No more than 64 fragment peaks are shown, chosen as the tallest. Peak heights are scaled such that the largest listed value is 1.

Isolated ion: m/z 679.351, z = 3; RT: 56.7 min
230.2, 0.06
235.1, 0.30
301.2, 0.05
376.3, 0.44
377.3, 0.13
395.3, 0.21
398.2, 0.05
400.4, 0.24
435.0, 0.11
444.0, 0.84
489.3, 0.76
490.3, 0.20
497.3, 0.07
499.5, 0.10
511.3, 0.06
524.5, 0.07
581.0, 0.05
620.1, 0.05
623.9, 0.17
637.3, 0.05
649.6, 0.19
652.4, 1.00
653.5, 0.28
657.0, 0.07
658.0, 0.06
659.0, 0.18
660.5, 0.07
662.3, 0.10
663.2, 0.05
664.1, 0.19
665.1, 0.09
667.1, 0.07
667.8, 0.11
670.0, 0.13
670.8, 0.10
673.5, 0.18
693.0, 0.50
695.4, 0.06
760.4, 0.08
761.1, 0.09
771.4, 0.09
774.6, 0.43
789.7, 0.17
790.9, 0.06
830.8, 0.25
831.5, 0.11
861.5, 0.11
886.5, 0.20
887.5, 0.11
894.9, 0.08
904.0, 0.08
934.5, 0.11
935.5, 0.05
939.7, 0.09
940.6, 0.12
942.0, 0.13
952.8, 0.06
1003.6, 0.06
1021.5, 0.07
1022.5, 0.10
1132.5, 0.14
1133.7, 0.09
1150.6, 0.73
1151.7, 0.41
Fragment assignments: 376.3 (y1 +K[TMT6plex]); 489.3 (y2 +I); 652.4 (y3 +Y); 395.3 (y4++ +H); 886.5 (y5 +P); 444.0 (y5++); 524.5 (b2 +[TMT6plex]-FF); 771.4 (b4 +C[Carbamidomethyl]S); 934.5 (b5 +Y); 1021.5 (b6 +S); 511.3 (b6++); 1150.6 (b7 +E); 693.0 (b9++ +PH); 774.6 (b10++ +Y); 667.8 (y9-H2O++); 1132.5 (b7-H2O); 830.8 (y11++ or b11++); 673.5 (precursor-H2O+++); 490.3 (y2 iso1); 653.5 (y3 iso1); 887.5 (y5 iso1); 935.5 (b5 iso1); 1133.7 (b7-H2O iso1); 1151.7 (b7 iso1)
Sequence: [TMT6plex]-FFC[Carbamidomethyl]SYSEPHYIK[TMT6plex] - 99%
PTMs: a TMT 6/10/11-plex tag on the N-terminus, carbamidomethylation on C3 and a TMT 6/10/11-plex tag on K12 | Monoisotopic mass: 2035.0279 Da | Bonds covered: 9 of 11 | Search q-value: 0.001 | Residues whose order the peaks leave open: F1-F2, C3-S4

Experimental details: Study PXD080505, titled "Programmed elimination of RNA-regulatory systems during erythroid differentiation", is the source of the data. The study's record names Homo sapiens and Mus musculus. Conditions of this sample: material: sorted blood reticulocytes; method: TMT multiplexed, SPS-MS3 with FAIMS; fraction: BPRP fraction 04. Protease: trypsin. The method of fragmentation was CID. Fragment m/z values are accurate only to about 0.5.